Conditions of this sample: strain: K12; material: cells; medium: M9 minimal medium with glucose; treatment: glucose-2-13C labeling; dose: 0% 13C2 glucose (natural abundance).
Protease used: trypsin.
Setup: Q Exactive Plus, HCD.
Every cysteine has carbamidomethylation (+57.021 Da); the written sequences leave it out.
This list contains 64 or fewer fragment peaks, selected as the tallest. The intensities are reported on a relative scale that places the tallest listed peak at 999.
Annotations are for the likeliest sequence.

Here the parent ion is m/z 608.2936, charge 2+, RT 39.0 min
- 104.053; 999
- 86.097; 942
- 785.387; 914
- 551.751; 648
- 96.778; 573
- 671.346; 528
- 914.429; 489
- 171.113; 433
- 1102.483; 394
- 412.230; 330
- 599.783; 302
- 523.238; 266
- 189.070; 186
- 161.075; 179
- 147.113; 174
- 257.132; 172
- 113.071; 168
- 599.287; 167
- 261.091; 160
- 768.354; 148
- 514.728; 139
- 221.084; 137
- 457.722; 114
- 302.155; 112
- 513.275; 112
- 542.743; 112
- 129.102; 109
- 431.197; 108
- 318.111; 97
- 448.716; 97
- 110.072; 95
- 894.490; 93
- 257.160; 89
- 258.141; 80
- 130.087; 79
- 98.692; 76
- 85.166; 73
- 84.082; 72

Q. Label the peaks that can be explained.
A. y1 (147.113), y3 (412.230), y4 (513.275), y6 (671.346), y7 (785.387), y8 (914.429), y8++ (457.722), y9++ (523.238), y10 (1102.483), y10++ (551.751), b2 (171.113), b3 (302.155), b4 (431.197), y1-H2O (129.102), y1-NH3 (130.087), y2-H2O (257.160), y2-NH3 (258.141), y7-NH3 (768.354), y8-H2O++ (448.716), y9-NH3++ (514.728), y10-H2O++ (542.743), precursor-H2O++ (599.287), precursor-NH3++ (599.783), internal-GM-CO (161.075), internal-GM (189.070), internal-ME (261.091), internal-GME (318.111), immonium K-NH3 (84.082), immonium L/I (86.097), immonium M (104.053), immonium H (110.072)

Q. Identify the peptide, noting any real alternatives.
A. IGMENGTTHQK 0.99